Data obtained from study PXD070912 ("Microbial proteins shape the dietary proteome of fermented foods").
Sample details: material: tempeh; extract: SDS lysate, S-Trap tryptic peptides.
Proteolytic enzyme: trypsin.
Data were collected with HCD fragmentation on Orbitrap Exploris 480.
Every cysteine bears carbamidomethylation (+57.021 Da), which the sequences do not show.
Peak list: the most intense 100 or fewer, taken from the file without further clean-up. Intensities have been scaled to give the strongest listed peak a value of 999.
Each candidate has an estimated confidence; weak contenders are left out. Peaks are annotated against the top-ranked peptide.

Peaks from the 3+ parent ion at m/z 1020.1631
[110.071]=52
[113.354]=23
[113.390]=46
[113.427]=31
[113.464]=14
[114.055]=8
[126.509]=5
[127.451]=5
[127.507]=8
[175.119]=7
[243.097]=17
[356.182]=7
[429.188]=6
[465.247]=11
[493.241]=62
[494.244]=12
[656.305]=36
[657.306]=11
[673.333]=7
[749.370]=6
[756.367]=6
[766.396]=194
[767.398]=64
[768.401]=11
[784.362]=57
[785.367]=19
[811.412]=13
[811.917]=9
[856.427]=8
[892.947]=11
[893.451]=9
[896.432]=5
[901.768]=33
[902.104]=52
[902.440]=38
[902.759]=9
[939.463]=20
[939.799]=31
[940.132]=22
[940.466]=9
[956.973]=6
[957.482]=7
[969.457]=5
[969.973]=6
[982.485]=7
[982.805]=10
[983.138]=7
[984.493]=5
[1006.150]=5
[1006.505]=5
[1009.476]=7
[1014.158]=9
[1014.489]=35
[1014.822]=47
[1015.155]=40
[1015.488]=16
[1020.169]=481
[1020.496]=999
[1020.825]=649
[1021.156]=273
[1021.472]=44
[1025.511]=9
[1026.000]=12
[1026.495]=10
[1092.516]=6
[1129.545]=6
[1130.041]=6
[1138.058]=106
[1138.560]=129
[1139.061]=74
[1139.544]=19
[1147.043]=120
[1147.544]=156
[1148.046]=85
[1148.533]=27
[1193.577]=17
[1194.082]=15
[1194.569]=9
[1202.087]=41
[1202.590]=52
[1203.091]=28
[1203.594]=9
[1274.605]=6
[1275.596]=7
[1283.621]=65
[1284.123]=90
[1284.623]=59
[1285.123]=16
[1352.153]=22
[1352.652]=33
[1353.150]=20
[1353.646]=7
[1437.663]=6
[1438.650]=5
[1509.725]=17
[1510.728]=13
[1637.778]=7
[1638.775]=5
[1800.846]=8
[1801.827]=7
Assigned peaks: 110.071 [H immonium], 114.055 [b1], 175.119 [y1], 243.097 [b2], 356.182 [b3], 429.188 [internal-HYQ], 465.247 [a4], 493.241 [b4], 494.244 [b4 13C], 656.305 [b5], 657.306 [b5 13C], 749.370 [y6-NH3], 756.367 [a6], 766.396 [y6], 767.398 [y6 13C], 768.401 [y6 13C2], 784.362 [b6], 785.367 [b6 13C], 811.412 [y13(2+)], 811.917 [y13(2+) 13C], 892.947 [y14(2+)], 893.451 [y14(2+) 13C], 901.768 [y21(3+)], 902.104 [y21(3+) 13C], 902.440 [y21(3+) 13C2], 939.463 [y22(3+)], 939.799 [y22(3+) 13C], 940.132 [y22(3+) 13C2], 940.466 [y22(3+) 13C3], 956.973 [y15(2+)], 957.482 [y15(2+) 13C], 982.485 [y23(3+)], 1014.158 [parent-H2O(3+)], 1014.489 [parent-NH3(3+)], 1014.822 [parent-NH3(3+) 13C], 1015.155 [parent-NH3(3+) 13C2], 1015.488 [parent-NH3(3+) 13C3], 1025.511 [y16(2+)], 1092.516 [y9], 1129.545 [y18-NH3(2+)], 1130.041 [y18-NH3(2+) 13C], 1138.058 [y18(2+)], 1138.560 [y18(2+) 13C], 1139.061 [y18(2+) 13C2], 1147.043 [b18(2+)], 1147.544 [b18(2+) 13C], 1148.046 [b18(2+) 13C2], 1193.577 [y19-NH3(2+)], 1194.082 [y19-NH3(2+) 13C], 1202.087 [y19(2+)], 1202.590 [y19(2+) 13C], 1203.091 [y19(2+) 13C2], 1203.594 [y19(2+) 13C3], 1274.605 [b10], 1283.621 [y20(2+)], 1284.123 [y20(2+) 13C], 1284.623 [y20(2+) 13C2], 1285.123 [y20(2+) 13C3], 1352.153 [y21(2+)], 1352.652 [y21(2+) 13C], 1353.150 [y21(2+) 13C2], 1353.646 [y21(2+) 13C3], 1437.663 [b11]
Potential peptides:
  [Acetyl]-AELHYQPQHQYPLRYPNDPHQQTR, very strong, 99%
Chemical formula: C136H196N42O40; Intensity explained: 44%; Bonds covered: 13 of 23; Residues the ladder does not order: P7-Q8, P12-Y15, P16-D18, P19-T23